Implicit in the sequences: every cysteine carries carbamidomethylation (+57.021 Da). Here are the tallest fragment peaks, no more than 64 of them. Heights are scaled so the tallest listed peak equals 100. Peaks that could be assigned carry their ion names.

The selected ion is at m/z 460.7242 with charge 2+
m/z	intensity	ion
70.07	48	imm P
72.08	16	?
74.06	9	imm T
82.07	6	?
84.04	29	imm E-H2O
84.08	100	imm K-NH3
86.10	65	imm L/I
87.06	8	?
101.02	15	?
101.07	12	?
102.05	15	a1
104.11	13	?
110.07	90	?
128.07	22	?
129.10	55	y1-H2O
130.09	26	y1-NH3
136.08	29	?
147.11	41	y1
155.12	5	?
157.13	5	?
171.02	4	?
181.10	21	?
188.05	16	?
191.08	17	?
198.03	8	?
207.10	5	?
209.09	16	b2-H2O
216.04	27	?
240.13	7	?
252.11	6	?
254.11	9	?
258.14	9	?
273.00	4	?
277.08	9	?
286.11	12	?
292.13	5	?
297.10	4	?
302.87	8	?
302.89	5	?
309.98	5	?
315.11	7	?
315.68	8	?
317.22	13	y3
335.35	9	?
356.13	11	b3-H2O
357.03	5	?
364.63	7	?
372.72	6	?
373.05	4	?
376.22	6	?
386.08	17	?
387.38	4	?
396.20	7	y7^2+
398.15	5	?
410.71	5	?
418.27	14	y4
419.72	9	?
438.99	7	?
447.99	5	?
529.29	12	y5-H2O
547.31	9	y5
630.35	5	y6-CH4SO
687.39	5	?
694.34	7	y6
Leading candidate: EPM[+15.9949]Q[+0.9840]TGIK [low]; or EPM[+15.9949]Q[+0.9840]TGLK [low]

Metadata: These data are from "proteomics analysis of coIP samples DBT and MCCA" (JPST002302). The sample under study is from Mus musculus. Recorded for this sample: genotype: wild type; treatment: anti-DBT antibody pull-down. The proteins underwent trypsin digestion. Setup: Q Exactive, HCD.